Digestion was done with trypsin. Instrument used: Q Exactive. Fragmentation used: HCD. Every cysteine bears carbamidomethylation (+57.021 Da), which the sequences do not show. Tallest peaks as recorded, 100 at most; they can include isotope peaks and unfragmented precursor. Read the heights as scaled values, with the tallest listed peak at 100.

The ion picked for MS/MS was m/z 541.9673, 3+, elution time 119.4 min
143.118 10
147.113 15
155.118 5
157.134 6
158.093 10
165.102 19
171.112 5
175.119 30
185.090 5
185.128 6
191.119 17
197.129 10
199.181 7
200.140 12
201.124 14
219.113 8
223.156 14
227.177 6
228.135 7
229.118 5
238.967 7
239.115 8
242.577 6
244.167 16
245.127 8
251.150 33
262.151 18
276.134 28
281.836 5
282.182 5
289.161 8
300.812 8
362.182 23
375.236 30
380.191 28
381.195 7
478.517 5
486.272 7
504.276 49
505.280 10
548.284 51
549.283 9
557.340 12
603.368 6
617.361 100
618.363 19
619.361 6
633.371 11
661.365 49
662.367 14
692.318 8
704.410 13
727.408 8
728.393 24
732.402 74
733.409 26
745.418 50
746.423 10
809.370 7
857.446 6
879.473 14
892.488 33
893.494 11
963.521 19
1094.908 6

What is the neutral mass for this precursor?
That works out to 1622.880 Da: (m/z − 1.00728) × 3.

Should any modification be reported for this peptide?
No.

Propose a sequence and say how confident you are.
HLEPALAFQLELSR, probability 0.99

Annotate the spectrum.
mz,ion
157.13,int AL-CO
158.09,y1-NH3+
175.12,y1+
185.13,int AL
191.12,int AF-CO
201.12,int LS
219.11,int AF
223.16,a2+
245.13,y2-NH3+
251.15,b2+
262.15,y2+
276.13,int FQ
282.18,int PAL
362.18,b3-H2O+
375.24,y3+
380.19,b3+
381.20,b3+ isotope
486.27,y4-H2O+
504.28,y4+
505.28,y4+ isotope
548.28,b5+
549.28,b5+ isotope
617.36,y5+
618.36,y5+ isotope
619.36,y5+ 2nd isotope
633.37,a6+
661.37,b6+
662.37,b6+ isotope
704.41,a7+
727.41,y6-H2O+
728.39,y6-NH3+
732.40,b7+
733.41,b7+ isotope
745.42,y6+
746.42,y6+ isotope
879.47,b8+
892.49,y7+
893.49,y7+ isotope
963.52,y8+

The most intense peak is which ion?
What appears at m/z 617.361 is y5+, namely the last 5 residues (LELSR), charge 1+.

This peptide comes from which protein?
acetyl-CoA carboxylase (Acacb, A0A0G2K1F2), residues 1516 to 1529 (not unique: other genes encoding it, 1).

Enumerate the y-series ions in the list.
y1, y2, y3, y4, y5, y6, y7 and y8.

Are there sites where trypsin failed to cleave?
Count: 0.